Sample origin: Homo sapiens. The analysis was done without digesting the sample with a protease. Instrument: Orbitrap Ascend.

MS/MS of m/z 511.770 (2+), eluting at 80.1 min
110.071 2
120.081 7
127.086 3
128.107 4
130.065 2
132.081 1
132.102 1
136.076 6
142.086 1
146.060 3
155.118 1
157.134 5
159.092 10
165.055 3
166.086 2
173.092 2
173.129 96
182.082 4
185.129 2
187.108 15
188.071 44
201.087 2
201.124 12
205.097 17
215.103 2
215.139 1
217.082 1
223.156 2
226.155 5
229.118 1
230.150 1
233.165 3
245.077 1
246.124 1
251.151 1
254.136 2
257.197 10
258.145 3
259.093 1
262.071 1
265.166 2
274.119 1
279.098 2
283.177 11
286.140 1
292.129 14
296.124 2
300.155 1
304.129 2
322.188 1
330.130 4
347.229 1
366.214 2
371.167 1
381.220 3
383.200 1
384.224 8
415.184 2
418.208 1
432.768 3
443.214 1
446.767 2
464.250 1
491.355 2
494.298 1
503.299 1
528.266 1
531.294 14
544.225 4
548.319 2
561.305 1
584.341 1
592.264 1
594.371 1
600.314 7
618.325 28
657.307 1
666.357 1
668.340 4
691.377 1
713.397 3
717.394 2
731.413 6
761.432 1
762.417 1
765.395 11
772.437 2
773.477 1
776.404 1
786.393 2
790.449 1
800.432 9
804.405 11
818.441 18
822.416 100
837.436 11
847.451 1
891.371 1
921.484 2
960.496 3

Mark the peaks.
y1 +W 205.097, y2 +S 292.129, y5 +KTF 668.340, y6 +P 765.395, y6^2 383.200, y7 +G 822.416, y8 +V 921.484, b2 +TV 201.124, b3 +G 258.145, b6 +PKT 584.341, b7 +F 731.413, b8 +S 818.441, y2-H2O 274.119, y7-H2O 804.405, b7-H2O 713.397, b8-H2O 800.432, a2 173.129, a3 230.150, a8 790.449, int PK 226.155, int GPK 283.177, int GPKT 384.224, int KTFS 464.250, int PKTFS 561.305, F immonium 120.081, W immonium 159.092

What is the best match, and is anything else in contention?
TVGPKTFSW, very high, 99%
Likely also present: DVAEEIANY, charge 2, m/z 512.24; its peaks: y1 182.082, b2 215.103, b3 286.140, y2 296.124, b4 415.184, b5 544.225, b6 657.307